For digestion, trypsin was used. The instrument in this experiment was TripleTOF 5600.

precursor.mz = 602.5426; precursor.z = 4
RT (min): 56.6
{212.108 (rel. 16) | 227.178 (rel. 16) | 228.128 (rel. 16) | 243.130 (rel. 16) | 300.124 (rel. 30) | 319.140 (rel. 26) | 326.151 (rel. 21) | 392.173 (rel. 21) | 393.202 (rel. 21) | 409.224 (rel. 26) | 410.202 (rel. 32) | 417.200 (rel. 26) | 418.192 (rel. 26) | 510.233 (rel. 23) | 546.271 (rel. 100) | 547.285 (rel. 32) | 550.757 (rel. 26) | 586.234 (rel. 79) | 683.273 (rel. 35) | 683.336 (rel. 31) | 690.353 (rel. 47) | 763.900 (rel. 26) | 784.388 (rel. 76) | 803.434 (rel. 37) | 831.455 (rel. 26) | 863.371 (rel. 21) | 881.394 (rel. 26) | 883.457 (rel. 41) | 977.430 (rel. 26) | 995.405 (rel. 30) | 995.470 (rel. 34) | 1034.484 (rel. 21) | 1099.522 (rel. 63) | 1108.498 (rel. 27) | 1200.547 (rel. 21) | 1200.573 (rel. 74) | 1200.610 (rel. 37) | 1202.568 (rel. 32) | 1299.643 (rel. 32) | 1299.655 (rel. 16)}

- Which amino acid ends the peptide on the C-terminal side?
  Arginine (R).

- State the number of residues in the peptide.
  23 residues.

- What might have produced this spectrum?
  GPGGGMEPPTNLVTSEVTHHSFR, confident

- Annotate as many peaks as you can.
  409.224 [y3] | 546.271 [y4] | 683.336 [y5] | 784.388 [y6] | 883.457 [y7] | 1099.522 [y9] | 1200.573 [y10] | 1299.643 [y11] | 763.900 [y13 2+] | 326.151 [b5] | 586.234 [b7] | 683.273 [b8] | 881.394 [b10] | 995.405 [b11] | 1108.498 [b12] | 995.470 [y8-NH3] | 863.371 [b10-H2O] | 977.430 [b11-H2O] | 1034.484 [b21-H2O 2+] | 410.202 [internal PPTN] | 417.200 [internal VTSE]

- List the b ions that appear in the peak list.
  b5, b7, b8, b10, b11 and b12.

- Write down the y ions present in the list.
  y3, y4, y5, y6, y7, y9, y10, y11 and y13.

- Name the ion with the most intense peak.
  The signal at m/z 546.271 is annotated y4: the last 4 residues (HSFR), charge 1+.